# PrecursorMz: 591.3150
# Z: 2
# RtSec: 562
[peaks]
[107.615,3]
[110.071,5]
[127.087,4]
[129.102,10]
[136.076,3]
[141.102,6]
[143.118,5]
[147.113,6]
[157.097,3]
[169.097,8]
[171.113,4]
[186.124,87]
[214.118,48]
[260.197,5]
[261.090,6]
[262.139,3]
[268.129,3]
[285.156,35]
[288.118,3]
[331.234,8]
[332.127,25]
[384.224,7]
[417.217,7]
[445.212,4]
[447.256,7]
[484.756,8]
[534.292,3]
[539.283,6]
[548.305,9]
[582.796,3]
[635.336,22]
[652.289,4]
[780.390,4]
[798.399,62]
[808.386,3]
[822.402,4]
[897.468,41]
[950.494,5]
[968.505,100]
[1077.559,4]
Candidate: NVAVYSTGKDK 0.99
Mods: none; Chemical formula: C51H84N14O18; Matched intensity: 81%; Bonds covered: 9 of 10; Measured neutral mass: 1180.615 Da; Residues whose order the peaks leave open: G8-K9
Fragment matches:
m/z 968.505: y9
m/z 186.124: a2
m/z 798.399: y7
m/z 214.118: b2
m/z 897.468: y8
m/z 285.156: b3
m/z 635.336: y6
m/z 129.102: y1-H2O
m/z 548.305: y5
m/z 484.756: y9^2
m/z 447.256: y4
m/z 384.224: b4
m/z 147.113: y1
m/z 950.494: y9-H2O
m/z 143.118: int. VA-CO
m/z 780.390: y7-H2O
m/z 171.113: int. VA
m/z 136.076: immonium Y
m/z 534.292: y10^2
m/z 268.129: b3-NH3
m/z 582.796: parent-NH3^2
m/z 262.139: y2

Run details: organism=Akkermansia muciniphila ATCC BAA-835. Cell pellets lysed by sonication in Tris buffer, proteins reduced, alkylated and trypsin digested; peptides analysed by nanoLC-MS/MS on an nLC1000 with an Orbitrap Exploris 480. Sample conditions: strain: MucT (ATCC BAA-835); material: cells; medium: basal medium; treatment: vehicle control; time: 21 h. Protease for the digest: trypsin. Instrument: Orbitrap Exploris 480, HCD.